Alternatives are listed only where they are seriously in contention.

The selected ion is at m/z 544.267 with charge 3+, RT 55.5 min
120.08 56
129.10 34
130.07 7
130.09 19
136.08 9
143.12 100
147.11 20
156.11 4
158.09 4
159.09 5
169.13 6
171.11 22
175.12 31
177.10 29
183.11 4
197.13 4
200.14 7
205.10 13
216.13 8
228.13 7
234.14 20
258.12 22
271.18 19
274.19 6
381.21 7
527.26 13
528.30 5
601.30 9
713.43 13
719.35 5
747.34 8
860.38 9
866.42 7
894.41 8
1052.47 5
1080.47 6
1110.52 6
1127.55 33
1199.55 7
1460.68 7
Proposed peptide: GLGFEPGRTDGYFSK
Match confidence: firm
Modifications: none
Bonds covered: 7 of 14
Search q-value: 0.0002
Source protein: C-terminal processing peptidase (ctpB, A0A0B6AQH8)
Position in protein: 410-424
Fragment matches:
- 147.11: y_1
- 234.14: y_2
- 381.21: y_3
- 1127.55: y_10
- 1460.68: y_13
- 171.11: b_2
- 228.13: b_3
- 601.30: b_6
- 129.10: y_1-18
- 130.09: y_1-17
- 216.13: y_2-18
- 527.26: y_4-17
- 1110.52: y_10-17
- 143.12: a_2
- 200.14: a_3
- 177.10: internal GF-28
- 205.10: internal GF
- 120.08: immonium F
- 136.08: immonium Y

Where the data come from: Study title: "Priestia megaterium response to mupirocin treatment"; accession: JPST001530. Sample from Priestia megaterium NBRC 15308 = ATCC 14581. The sample: strain: NBRC 15308 (ATCC 14581). The proteins underwent trypsin digestion. Spectra from Q Exactive.